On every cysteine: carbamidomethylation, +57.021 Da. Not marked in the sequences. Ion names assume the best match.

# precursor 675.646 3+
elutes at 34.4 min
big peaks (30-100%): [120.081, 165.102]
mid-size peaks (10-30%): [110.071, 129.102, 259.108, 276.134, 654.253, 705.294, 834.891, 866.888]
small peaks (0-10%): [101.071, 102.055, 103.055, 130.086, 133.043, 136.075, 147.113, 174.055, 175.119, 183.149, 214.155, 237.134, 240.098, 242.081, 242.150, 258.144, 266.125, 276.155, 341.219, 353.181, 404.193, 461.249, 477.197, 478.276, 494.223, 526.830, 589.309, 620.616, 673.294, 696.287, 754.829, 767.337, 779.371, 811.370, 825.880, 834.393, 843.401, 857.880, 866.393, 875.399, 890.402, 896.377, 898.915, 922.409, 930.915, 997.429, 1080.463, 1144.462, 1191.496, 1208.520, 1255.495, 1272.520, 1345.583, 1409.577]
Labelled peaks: 147.11 [y1] | 276.16 [y2] | 494.22 [y3] | 654.25 [y4] | 767.34 [y5] | 896.38 [y6] | 997.43 [y7] | 1144.46 [y8] | 1272.52 [y9] | 1409.58 [y10] | 705.29 [y10^2] | 754.83 [y11^2] | 811.37 [y12^2] | 276.13 [b2] | 404.19 [b3] | 129.10 [y1-H2O] | 130.09 [y1-NH3] | 258.14 [y2-H2O] | 477.20 [y3-NH3] | 1080.46 [y8-CH4SO] | 1208.52 [y9-CH4SO] | 1255.50 [y9-NH3] | 1345.58 [y10-CH4SO] | 673.29 [y10-CH4SO^2] | 696.29 [y10-H2O^2] | 779.37 [y12-CH4SO^2] | 259.11 [b2-NH3] | 214.16 [internal QL-CO] | 237.13 [internal VH] | 242.15 [internal QL] | 266.13 [internal HQ] | 341.22 [internal QLV] | 478.28 [internal QLVH] | 101.07 [Imm-Q] | 102.06 [Imm-E] | 110.07 [Imm-H] | 120.08 [Imm-F] | 133.04 [Imm-C(cam)]
Peptide matches:
- FQQLVHQM[+15.9949]TELCW[+31.9898]EK (confidence 90%)
Calculated monoisotopic mass: 2023.9132 Da | Source protein: Mitochondrial import inner membrane translocase subunit Tim8 A (TIMM8A, O60220) | Residues: 32-46 | Species: Homo sapiens | Stretches of unproven order: F1-Q2

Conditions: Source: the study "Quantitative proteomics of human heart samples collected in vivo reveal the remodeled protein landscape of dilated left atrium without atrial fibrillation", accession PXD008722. The sample derives from Homo sapiens. enzyme=trypsin. Precursors were fragmented using HCD; instrument: Q Exactive.